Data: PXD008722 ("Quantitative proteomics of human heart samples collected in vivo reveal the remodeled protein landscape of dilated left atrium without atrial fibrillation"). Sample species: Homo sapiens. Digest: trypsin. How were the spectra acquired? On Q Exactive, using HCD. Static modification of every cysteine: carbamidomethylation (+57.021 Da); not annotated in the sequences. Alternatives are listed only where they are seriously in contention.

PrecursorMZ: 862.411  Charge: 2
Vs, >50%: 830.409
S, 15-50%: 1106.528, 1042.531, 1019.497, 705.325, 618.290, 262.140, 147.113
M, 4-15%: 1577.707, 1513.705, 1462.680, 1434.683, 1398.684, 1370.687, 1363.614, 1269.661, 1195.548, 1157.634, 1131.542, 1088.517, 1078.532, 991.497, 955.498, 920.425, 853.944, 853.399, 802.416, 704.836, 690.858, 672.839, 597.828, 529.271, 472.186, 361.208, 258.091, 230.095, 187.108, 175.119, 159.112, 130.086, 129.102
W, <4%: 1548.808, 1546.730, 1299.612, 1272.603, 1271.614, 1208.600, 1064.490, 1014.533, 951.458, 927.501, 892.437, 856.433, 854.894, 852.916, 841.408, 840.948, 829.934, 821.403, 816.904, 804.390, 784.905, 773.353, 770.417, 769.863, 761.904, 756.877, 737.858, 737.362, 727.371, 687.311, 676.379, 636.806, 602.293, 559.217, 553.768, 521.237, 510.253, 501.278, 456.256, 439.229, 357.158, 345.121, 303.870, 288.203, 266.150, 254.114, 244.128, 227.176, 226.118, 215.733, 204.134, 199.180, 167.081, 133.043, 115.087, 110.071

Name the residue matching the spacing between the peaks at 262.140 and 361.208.
Between the peaks lies a gap of 99.068, matching valine (V), for which the residue mass is 99.068.

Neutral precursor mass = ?
1722.807 Da [(m/z − 1.00728) × 2].

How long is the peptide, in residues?
Number of residues: 15.

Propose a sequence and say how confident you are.
SVEGRPM(+15.99)FVSPCVDK (confident, 99%)

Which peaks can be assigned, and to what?
y1-H2O at 129.102 | y1-NH3 at 130.086 | C(cam) immonium at 133.043 | y1 at 147.113 | a2 at 159.112 | b2 at 187.108 | int(PC-CO) at 230.095 | y2-H2O at 244.128 | int(PC) at 258.091 | y2 at 262.140 | int(SPC) at 345.121 | int(PCV) at 357.158 | y3 at 361.208 | int(PCVD) at 472.186 | a5 at 501.278 | b9++ at 510.253 | y4 at 521.237 | b5 at 529.271 | b10++ at 553.768 | b11++ at 602.293 | y5 at 618.290 | y12-CH4SO++ at 672.839 | y6-H2O at 687.311 | y12++ at 704.836 | y6 at 705.325 | b7 at 773.353 | y7 at 804.390 | prec-CH4SO++ at 830.409 | prec-H2O++ at 853.399 | b8-CH4SO at 856.433 | a8 at 892.437 | b8 at 920.425 | y8 at 951.458 | b9-CH4SO at 955.498 | a9 at 991.497 | b9 at 1019.497 | b10-CH4SO at 1042.531 | a10 at 1078.532 | b10-H2O at 1088.517 | b10 at 1106.528 | y10-CH4SO at 1131.542 | y10 at 1195.548 | b12-CH4SO at 1299.612 | b12 at 1363.614 | b13-CH4SO at 1398.684 | a13 at 1434.683 | b13 at 1462.680 | b14-CH4SO at 1513.705 | b14 at 1577.707

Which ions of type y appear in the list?
y1, y2, y3, y4, y5, y6, y7, y8, y10 and y12.